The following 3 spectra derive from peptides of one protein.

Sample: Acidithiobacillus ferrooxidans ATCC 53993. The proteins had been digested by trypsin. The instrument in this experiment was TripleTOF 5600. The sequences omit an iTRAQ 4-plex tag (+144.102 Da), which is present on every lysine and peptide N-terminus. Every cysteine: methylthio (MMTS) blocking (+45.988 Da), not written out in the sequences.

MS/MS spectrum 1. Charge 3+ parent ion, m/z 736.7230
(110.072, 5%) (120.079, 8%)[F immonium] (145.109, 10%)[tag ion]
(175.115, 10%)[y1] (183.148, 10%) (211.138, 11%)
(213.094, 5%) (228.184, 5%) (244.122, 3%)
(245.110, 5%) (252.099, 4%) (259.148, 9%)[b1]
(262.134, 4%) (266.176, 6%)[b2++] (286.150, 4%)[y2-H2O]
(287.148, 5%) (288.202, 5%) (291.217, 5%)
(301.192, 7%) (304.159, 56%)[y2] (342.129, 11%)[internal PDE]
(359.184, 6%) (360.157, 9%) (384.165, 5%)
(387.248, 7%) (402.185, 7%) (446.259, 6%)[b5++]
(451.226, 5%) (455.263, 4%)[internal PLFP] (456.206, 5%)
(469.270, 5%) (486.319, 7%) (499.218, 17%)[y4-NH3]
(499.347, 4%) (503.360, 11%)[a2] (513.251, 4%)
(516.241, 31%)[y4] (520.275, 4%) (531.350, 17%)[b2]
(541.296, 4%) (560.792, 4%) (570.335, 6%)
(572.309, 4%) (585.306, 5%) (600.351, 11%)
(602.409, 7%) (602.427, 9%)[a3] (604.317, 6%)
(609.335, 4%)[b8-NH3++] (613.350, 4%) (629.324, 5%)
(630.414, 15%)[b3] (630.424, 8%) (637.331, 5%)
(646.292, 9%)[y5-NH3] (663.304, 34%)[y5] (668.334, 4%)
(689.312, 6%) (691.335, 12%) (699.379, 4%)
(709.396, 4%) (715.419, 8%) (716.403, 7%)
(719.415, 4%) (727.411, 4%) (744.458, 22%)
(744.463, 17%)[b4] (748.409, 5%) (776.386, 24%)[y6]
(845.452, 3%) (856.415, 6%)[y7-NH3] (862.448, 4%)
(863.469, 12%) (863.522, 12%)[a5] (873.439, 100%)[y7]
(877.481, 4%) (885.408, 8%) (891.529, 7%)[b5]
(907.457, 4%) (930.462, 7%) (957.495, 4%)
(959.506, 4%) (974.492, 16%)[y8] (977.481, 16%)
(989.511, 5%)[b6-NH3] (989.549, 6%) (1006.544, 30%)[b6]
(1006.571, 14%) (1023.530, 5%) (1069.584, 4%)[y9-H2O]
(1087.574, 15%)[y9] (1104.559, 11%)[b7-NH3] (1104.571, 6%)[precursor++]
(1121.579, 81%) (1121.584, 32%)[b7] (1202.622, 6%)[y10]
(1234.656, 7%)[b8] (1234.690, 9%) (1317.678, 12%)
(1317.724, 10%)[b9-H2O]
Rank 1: NKVNFDDLTPLFPDER (prob. 0.99)

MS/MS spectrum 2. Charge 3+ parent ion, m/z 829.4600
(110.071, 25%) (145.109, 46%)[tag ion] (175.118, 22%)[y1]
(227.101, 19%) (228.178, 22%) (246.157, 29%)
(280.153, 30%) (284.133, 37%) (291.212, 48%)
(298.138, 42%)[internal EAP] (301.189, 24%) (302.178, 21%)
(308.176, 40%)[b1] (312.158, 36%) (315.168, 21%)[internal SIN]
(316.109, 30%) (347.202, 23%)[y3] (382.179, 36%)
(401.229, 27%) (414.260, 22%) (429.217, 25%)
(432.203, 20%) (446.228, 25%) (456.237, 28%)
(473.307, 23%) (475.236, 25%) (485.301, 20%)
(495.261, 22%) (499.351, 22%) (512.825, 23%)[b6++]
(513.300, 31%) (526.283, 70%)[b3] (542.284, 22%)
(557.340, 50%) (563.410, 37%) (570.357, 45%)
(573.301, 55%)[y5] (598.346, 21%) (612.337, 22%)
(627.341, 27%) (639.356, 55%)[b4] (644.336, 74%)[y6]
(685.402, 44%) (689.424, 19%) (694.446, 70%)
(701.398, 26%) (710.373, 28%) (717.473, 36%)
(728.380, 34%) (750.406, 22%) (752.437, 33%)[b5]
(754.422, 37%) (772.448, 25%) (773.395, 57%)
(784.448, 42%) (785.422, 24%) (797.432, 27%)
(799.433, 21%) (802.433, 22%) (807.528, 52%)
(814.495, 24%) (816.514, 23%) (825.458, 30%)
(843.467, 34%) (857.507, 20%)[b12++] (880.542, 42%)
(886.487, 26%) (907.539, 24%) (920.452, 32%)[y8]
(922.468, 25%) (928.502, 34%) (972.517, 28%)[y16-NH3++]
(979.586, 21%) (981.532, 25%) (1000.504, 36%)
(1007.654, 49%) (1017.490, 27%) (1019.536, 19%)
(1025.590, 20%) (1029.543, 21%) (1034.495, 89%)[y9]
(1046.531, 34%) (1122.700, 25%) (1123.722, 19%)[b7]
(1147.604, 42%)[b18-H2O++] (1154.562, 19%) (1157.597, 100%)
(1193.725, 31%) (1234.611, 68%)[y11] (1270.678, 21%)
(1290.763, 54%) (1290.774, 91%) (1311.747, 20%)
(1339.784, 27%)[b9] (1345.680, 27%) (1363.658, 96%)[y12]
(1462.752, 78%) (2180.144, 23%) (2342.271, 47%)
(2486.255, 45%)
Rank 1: YFALLKVESINFEAPEATR (prob. 0.99)

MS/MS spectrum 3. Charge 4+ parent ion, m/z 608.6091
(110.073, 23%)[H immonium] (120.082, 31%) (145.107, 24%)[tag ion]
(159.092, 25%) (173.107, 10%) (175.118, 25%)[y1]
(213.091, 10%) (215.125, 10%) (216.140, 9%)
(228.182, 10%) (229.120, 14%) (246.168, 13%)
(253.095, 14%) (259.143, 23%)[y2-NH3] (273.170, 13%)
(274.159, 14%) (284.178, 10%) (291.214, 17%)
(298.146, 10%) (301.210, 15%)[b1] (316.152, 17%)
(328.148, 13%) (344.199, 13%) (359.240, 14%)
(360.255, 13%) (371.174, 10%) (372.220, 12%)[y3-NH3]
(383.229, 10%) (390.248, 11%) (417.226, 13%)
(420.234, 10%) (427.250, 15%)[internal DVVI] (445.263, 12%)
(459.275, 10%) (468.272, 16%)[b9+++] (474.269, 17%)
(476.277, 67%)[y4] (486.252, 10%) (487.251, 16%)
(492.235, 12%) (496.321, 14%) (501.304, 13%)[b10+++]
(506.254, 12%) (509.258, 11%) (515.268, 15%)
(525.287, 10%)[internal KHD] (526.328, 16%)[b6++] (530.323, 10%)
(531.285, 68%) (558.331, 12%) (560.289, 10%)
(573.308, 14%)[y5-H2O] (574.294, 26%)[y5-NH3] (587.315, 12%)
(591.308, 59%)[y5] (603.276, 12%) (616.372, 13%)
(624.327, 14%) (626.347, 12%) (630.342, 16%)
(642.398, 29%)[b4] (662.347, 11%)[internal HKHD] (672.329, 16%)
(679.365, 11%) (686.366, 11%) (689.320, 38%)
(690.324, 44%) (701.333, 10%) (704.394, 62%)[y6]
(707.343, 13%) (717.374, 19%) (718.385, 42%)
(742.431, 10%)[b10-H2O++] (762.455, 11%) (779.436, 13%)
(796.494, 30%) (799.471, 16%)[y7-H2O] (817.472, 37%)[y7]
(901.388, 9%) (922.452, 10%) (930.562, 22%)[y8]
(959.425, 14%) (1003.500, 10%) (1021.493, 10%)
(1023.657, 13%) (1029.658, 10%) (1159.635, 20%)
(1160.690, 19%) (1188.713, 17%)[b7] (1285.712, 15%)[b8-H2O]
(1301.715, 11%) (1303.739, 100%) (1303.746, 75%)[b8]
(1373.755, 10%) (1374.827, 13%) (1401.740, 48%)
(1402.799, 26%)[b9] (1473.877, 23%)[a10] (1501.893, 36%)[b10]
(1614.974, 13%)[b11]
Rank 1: RLVEHKHDVVILLDSITR (prob. 0.99)
Probable second peptide in the scan: QATEDPDGFWGDLAR, 3+, precursor 607.95. Ions: 359.240 y3 | 474.269 y4 | 531.285 y5 | 689.320 b5

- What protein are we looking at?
  Transcription termination factor Rho (rho, A0A2W1K5R8).

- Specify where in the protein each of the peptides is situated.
  YFALLKVESINFEAPEATR (110-128), NKVNFDDLTPLFPDER (129-144), RLVEHKHDVVILLDSITR (252-269).

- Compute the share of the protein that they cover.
  Of the 418 residues in the protein, the peptides cover 53, or 13%.